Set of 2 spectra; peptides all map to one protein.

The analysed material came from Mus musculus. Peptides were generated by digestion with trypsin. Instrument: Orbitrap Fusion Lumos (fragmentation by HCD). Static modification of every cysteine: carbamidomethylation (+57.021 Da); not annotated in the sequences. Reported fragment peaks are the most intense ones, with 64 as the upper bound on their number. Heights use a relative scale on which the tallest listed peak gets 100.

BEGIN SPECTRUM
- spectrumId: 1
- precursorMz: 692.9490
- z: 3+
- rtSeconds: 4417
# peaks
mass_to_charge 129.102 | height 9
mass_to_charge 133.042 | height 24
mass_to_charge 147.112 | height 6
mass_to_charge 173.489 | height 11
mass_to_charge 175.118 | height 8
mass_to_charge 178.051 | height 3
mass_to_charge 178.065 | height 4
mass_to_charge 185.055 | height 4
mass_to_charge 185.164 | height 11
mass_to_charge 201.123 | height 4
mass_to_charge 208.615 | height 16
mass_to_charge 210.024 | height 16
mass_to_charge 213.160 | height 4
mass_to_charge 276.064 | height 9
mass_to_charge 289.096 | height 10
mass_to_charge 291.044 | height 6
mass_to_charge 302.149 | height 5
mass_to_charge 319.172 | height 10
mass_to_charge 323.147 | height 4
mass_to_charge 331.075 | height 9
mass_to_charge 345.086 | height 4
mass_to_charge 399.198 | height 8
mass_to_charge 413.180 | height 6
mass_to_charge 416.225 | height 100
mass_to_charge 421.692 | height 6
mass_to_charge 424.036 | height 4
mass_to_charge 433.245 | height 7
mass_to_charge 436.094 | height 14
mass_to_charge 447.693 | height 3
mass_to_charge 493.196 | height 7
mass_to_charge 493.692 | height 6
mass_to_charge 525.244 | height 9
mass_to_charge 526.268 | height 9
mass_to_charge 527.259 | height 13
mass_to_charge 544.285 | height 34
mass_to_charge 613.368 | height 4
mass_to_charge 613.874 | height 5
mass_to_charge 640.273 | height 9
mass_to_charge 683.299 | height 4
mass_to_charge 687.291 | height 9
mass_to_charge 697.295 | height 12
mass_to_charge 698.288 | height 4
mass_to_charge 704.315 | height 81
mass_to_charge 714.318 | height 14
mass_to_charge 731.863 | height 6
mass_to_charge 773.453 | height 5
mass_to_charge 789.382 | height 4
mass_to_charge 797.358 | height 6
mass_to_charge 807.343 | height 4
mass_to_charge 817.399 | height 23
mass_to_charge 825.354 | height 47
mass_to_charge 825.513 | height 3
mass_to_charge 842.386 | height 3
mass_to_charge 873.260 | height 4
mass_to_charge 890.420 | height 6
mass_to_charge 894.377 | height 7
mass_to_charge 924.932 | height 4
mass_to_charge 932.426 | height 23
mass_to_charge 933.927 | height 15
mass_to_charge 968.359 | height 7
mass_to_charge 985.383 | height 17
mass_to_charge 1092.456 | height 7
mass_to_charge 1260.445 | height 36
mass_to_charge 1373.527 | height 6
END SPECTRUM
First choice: [Gln->pyro-Glu]-QYLHDGQCCDLCQPGSR
ID confidence: almost certain
Interpreted peaks:
C(cam) immonium	133.042
y1	175.118
y4^2+	208.615
internal CD	276.064
internal QC	289.096
y3-NH3	302.149
y3	319.172
y4-NH3	399.198
b7^2+	413.180
y4	416.225
internal CCD	436.094
b8^2+	493.196
b4	525.244
y5-H2O	526.268
y5-NH3	527.259
y5	544.285
b5	640.273
y6-NH3	687.291
b6	697.295
y6	704.315
a7	797.358
b7-H2O	807.343
y7	817.399
b7	825.354
y8	932.426
b8-NH3	968.359
b8	985.383
y9	1092.456
b10	1260.445
b11	1373.527

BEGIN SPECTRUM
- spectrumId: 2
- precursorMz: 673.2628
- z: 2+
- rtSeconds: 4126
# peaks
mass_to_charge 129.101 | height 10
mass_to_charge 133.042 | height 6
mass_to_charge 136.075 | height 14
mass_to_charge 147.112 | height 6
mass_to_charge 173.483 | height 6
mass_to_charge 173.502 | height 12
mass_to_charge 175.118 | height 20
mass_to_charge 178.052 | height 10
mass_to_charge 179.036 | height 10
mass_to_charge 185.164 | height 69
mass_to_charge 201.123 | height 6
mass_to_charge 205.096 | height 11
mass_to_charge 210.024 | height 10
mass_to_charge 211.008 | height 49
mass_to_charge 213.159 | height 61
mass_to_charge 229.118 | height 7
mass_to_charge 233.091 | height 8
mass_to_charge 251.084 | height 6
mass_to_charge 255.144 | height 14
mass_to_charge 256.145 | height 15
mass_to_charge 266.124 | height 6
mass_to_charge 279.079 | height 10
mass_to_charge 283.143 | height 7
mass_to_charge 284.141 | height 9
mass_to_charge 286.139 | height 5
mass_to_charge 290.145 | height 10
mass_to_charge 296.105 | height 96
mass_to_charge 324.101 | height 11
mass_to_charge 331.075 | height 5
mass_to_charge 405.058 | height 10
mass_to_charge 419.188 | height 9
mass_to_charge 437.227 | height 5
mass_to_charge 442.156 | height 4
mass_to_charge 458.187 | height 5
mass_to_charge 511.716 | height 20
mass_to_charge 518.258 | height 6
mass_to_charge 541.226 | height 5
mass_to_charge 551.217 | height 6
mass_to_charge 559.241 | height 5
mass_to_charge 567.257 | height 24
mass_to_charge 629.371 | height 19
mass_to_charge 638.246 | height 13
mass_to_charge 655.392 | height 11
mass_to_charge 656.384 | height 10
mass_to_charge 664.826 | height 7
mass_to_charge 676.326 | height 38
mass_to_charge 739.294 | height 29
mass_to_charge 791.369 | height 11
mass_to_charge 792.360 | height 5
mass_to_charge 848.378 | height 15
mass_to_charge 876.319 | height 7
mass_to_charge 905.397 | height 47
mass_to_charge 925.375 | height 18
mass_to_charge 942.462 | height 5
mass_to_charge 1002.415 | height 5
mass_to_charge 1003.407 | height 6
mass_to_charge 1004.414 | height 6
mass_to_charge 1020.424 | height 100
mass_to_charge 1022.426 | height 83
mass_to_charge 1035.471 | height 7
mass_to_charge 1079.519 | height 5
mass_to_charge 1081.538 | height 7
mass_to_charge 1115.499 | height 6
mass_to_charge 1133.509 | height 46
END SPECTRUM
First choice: CYPWTSCEDK
ID confidence: almost certain
Interpreted peaks:
y1-H2O	129.101
a1	133.042
Y immonium	136.075
y1	147.112
a2	296.105
b2	324.101
y8^2+	511.716
y4	551.217
y5	638.246
y6	739.294
y7	925.375
y8-H2O	1004.414
y8	1022.426

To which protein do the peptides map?
Tumor necrosis factor receptor superfamily member 5 (Cd40, P27512).

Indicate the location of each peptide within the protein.
QYLHDGQCCDLCQPGSR (30-46), CYPWTSCEDK (161-170).

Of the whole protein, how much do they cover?
Residue count: 27 covered of 289 total (9%).